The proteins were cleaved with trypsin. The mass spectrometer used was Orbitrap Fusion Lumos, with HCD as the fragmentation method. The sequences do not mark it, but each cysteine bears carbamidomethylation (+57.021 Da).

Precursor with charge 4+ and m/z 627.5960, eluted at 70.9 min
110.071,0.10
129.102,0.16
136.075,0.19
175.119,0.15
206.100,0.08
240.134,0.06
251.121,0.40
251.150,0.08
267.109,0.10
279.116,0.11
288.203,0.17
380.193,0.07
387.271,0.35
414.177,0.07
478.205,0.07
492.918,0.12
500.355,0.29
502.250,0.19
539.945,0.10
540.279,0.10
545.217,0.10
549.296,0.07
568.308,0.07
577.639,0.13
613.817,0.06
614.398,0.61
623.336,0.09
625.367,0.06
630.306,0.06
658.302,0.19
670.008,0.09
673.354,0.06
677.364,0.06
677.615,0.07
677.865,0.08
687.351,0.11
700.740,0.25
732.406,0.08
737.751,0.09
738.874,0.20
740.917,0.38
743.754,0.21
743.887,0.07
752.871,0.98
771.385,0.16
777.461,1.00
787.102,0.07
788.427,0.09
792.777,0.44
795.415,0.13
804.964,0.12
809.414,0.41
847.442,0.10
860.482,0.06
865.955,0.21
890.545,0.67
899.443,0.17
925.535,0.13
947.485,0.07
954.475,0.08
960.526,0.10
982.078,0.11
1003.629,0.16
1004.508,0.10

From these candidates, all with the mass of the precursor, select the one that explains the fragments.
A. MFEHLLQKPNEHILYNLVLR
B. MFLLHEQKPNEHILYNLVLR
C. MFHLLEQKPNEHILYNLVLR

The peptide is MFEHLLQKPNEHILYNLVLR (A). How many b and y ions match? 29 for A, 24 for B and 24 for C.

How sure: 99%
Peak annotations: [(777.461, "y6+"), (752.871, "b12++"), (890.545, "y7+"), (614.398, "y5+"), (792.777, "y19+++"), (809.414, "b13++"), (251.121, "a2+"), (740.917, "y12++"), (387.271, "y3+"), (500.355, "y4+"), (700.740, "y17+++"), (743.754, "y18+++"), (865.955, "b14++"), (136.075, "immonium Y"), (502.250, "b12+++"), (658.302, "b5+"), (899.443, "b7+"), (288.203, "y2+"), (1003.629, "y8+"), (771.385, "b6+"), (175.119, "y1+"), (925.535, "y15++"), (577.639, "b14+++"), (804.964, "y13++"), (279.116, "b2+"), (982.078, "y16++"), (1004.508, "b16++"), (540.279, "b13+++ isotope"), (267.109, "int(EH)"), (110.071, "immonium H"), (545.217, "b4+"), (539.945, "b13+++"), (670.008, "b16+++"), (623.336, "p-NH3++++"), (732.406, "y12-NH3++"), (251.150, "int(HL)"), (414.177, "int(FEH)"), (478.205, "int(PNEH)"), (947.485, "b15++"), (380.193, "int(EHL)"), (860.482, "y14-NH3++"), (630.306, "a5+")]